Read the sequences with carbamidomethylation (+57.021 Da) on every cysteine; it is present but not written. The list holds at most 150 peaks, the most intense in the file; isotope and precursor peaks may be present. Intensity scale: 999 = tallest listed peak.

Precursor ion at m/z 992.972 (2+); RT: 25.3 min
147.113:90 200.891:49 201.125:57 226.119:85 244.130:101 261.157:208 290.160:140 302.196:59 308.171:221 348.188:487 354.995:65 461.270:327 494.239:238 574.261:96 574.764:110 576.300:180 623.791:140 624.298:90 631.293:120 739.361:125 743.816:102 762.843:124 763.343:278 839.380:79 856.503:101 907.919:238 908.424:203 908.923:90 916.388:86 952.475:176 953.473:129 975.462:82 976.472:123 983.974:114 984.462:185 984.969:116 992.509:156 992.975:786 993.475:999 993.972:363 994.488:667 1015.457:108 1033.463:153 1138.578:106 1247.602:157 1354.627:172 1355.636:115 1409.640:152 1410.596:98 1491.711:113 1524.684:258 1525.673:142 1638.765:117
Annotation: 147.113: y1; 261.157: y2; 348.188: y3; 461.270: y4; 576.300: y5; 739.361: y6; 952.475: y9; 1138.578: y11; 1354.627: y13; 1491.711: y14; 839.380: y16^2; 907.919: y17^2; 308.171: b3; 494.239: b5; 631.293: b6; 1033.463: b10; 574.261: b12^2; 623.791: b13^2; 1409.640: b14; 1524.684: b15; 762.843: b15^2; 244.130: y2-NH3; 290.160: b3-H2O; 916.388: b9-H2O; 1015.457: b10-H2O; 983.974: precursor-H2O^2; 984.462: precursor-NH3^2; 992.975: precursor^2; 201.125: internal-IS; 574.764: b12^2 M+1; 624.298: b13^2 M+1; 908.424: y17^2 M+1; 908.923: y17^2 M+2; 953.473: y9 M+1; 984.969: precursor-NH3^2 M+1; 993.475: precursor^2 M+1; 993.972: precursor^2 M+2; 1355.636: y13 M+1
Top hit: GIHGEHSESVGGVYDISNK (0.99)
Modifications: none
Elemental formula: C84H129N25O31
Explained intensity: 77%
Bond coverage: 13 of 18
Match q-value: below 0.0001
Observed mass: 1983.929 Da
Order taken from the database: G1-I2, G4-E5, S7-E8, S9-V10

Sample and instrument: Enzyme used for proteolysis: trypsin. Dissociation method: HCD.